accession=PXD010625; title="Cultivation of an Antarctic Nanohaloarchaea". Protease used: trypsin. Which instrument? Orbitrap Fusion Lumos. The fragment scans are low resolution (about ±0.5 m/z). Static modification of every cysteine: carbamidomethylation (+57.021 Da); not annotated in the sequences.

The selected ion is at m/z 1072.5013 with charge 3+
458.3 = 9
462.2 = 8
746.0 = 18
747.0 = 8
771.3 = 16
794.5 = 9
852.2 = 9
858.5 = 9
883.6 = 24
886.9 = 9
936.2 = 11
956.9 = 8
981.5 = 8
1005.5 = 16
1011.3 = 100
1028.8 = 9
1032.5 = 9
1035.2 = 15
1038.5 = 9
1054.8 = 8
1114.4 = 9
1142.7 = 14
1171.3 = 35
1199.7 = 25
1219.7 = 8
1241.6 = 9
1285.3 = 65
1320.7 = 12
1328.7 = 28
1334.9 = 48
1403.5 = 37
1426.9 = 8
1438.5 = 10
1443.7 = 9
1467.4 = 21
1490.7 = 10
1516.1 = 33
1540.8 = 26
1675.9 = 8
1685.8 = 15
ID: NAPGAHVIDISRDEEAPDEGGSDATFEIFR
Assignment confidence: 0.90
Could also be: none in contention
Calculated mass: 3214.4803 Da
Bond coverage: 13 of 29
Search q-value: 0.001
Neutral mass: 3214.482 Da
Fragment ions: 771.3 y14(2+), 858.5 b9-NH3, 883.6 y7, 886.9 b17(2+), 981.5 y8-NH3, 1011.3 y28(3+), 1028.8 b20-H2O(2+) or y29-H2O(3+), 1114.4 y20(2+), 1142.7 y10, 1171.3 y21(2+), 1199.7 y11, 1219.7 y22-H2O(2+), 1285.3 y23(2+), 1328.7 y12, 1334.9 y24(2+), 1403.5 y25(2+), 1443.7 y13, 1467.4 y27(2+), 1516.1 y28(2+), 1540.8 y14, 1675.9 b16